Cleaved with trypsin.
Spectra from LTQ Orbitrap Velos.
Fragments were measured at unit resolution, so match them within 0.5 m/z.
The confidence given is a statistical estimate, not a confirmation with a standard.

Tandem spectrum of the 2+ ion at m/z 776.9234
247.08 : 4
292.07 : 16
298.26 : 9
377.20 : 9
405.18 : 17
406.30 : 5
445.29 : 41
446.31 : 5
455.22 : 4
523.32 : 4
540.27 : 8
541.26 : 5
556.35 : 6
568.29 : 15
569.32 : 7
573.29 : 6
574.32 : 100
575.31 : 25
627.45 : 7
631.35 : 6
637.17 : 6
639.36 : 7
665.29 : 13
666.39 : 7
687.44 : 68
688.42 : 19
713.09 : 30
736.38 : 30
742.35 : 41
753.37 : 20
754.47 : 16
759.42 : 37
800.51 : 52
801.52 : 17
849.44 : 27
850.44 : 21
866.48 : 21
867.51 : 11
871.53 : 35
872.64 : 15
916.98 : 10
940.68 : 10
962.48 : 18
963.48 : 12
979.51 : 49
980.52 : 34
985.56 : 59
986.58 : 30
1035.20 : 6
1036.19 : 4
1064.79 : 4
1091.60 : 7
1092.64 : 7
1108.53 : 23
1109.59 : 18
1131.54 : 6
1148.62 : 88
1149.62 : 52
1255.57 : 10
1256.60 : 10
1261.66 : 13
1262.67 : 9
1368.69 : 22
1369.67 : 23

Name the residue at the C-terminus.
Residue: arginine (R).

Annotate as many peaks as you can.
y2 +IR(+10) at 298.26, y3 +F at 445.29, y4 +E at 574.32, y5 +I at 687.44, y6 +L at 800.51, y7 +A at 871.53, y8 +N at 985.56, y9 +Y at 1148.62, y10 +I at 1261.66, y10^2+ at 631.35, y11^2+ +Y at 713.09, b3 +GAY at 292.07, b4 +I at 405.18, b5 +Y at 568.29, b7 +NA at 753.37, b8 +L at 866.48, b9 +I at 979.51, b10 +E at 1108.53, b11 +F at 1255.57, b12 +I at 1368.69, y4-H2O at 556.35, y9-NH3 at 1131.54, b6-NH3 at 665.29, b7-NH3 at 736.38, b8-NH3 at 849.44, b9-NH3 at 962.48, b10-NH3 at 1091.60, a4 at 377.20, a5 at 540.27, b4 isotope at 406.30, y3 isotope at 446.31, b5 isotope at 569.32, y4 isotope at 575.31, b6-NH3 isotope at 666.39, y5 isotope at 688.42, y6 isotope at 801.52, b8 isotope at 867.51, y7 isotope at 872.64, b9-NH3 isotope at 963.48, b9 isotope at 980.52, y8 isotope at 986.58, b10 isotope at 1109.59, y9 isotope at 1149.62, y10 isotope at 1262.67, b12 isotope at 1369.67

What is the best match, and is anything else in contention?
- GAYIYNALIEFIR(+10) [99%]

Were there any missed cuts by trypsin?
No.

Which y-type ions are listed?
y2, y3, y4, y5, y6, y7, y8, y9, y10 and y11.

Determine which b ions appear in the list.
b3, b4, b5, b7, b8, b9, b10, b11 and b12.